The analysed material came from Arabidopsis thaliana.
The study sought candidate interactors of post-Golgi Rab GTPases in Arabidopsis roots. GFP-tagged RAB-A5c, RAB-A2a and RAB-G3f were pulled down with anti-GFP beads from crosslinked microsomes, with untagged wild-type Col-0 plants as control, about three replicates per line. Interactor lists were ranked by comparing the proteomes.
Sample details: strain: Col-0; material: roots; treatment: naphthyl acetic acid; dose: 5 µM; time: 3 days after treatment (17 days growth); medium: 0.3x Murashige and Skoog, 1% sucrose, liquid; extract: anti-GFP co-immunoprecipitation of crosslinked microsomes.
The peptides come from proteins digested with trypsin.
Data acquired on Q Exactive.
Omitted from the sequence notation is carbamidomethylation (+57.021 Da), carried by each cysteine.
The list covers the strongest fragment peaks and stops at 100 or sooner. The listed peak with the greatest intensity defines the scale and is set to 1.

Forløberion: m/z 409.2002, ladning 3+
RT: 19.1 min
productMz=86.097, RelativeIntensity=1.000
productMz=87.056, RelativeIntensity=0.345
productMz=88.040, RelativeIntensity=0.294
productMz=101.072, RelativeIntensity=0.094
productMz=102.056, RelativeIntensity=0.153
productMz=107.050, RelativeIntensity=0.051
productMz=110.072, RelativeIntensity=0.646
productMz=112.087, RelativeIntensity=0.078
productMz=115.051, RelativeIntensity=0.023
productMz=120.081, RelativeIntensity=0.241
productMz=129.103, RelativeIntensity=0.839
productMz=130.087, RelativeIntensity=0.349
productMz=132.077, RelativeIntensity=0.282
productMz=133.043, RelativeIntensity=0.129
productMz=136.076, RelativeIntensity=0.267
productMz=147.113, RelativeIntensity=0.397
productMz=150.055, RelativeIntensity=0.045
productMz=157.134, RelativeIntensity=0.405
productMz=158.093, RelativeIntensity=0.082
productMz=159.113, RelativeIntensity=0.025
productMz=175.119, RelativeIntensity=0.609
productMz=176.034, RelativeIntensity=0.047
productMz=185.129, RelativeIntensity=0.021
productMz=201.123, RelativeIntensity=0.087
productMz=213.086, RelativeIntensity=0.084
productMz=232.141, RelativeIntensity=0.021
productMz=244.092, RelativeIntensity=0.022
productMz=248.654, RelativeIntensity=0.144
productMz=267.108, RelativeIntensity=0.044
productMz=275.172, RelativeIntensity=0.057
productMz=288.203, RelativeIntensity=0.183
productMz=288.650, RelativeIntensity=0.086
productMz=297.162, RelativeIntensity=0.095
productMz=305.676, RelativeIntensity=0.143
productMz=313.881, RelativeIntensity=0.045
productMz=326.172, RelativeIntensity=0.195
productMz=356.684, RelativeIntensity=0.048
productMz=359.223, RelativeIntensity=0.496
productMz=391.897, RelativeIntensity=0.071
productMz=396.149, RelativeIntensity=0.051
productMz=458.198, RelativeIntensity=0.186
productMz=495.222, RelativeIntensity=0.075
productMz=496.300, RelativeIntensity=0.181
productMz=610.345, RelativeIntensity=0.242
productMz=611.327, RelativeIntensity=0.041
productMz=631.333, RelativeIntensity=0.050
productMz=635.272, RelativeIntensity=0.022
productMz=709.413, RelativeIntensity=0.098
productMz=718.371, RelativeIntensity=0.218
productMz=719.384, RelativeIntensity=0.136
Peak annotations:
| m/z | ion |
|---|---|
| 175.119 | y1 |
| 288.203 | y2 |
| 496.300 | y4 |
| 248.654 | y4^2 |
| 610.345 | y5 |
| 305.676 | y5^2 |
| 709.413 | y6 |
| 158.093 | y1-17 |
| 297.162 | y5-17^2 |
| 87.056 | a1 |
| 86.097 | immonium L/I |
| 101.072 | immonium Q |
| 110.072 | immonium H |
| 112.087 | immonium R-17 |
| 133.043 | immonium C(cam) |
Leading candidate: NCNQVNHAIR (99%)
Mods: only the fixed ones | Elemental formula: C48H80N20O16S | Error: +0.5 ppm | Share of listed intensity explained: 43% | Backbone bonds with an ion: 5 of 9 | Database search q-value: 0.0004 | Measured neutral mass: 1224.579 Da | Residues whose order the peaks leave open: N1-Q4, H7-A8